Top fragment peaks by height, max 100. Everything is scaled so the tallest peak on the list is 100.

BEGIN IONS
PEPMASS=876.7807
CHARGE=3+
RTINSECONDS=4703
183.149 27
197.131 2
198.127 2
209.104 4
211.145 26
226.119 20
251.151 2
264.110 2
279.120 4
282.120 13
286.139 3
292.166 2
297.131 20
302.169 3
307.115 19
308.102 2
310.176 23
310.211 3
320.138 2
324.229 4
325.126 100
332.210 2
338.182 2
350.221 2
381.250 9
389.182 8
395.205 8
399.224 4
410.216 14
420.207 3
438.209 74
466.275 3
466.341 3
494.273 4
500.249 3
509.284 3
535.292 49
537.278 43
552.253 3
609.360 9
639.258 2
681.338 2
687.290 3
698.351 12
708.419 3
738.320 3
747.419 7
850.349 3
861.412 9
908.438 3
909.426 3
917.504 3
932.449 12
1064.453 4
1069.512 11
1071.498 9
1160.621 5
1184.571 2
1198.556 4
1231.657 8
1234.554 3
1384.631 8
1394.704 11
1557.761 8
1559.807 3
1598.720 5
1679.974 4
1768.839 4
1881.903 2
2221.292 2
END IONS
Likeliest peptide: [Carbamyl]-GSHLVPLIGIDVWEHAYYPQYK (highly likely)
Intensity explained: 81%
Backbone bonds with an ion: 15 of 21
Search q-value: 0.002
Stretches of unproven order: G1-H3, P6-L7, D11-V12, P19-Q20, Y21-K22
Ions assigned:
* 310.176 = y2
* 535.292 = y4
* 698.351 = y5
* 861.412 = y6
* 932.449 = y7
* 1069.512 = y8
* 1198.556 = y9
* 1384.631 = y10
* 1598.720 = y12
* 1768.839 = y14
* 1881.903 = y15
* 325.126 = b3
* 438.209 = b4
* 537.278 = b5
* 747.419 = b7
* 917.504 = b9
* 1559.807 = b14
* 292.166 = y2-H2O
* 307.115 = b3-H2O
* 297.131 = a3
* 410.216 = a4
* 509.284 = a5
* 183.149 = internal-PL-CO
* 209.104 = internal-HA
* 211.145 = internal-PL
* 226.119 = internal-PQ
* 251.151 = internal-HL
* 286.139 = internal-GID
* 310.211 = internal-LVP
* 324.229 = internal-PLI
* 338.182 = internal-SHL
* 350.221 = internal-HLV
* 381.250 = internal-PLIG
* 389.182 = internal-YPQ
* 399.224 = internal-IGID
* 552.253 = internal-VWEH
* 609.360 = internal-PLIGID

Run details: Origin (species): Arabidopsis thaliana. The enzyme used for digestion was trypsin. Instrument: Q Exactive HF (fragmentation by HCD).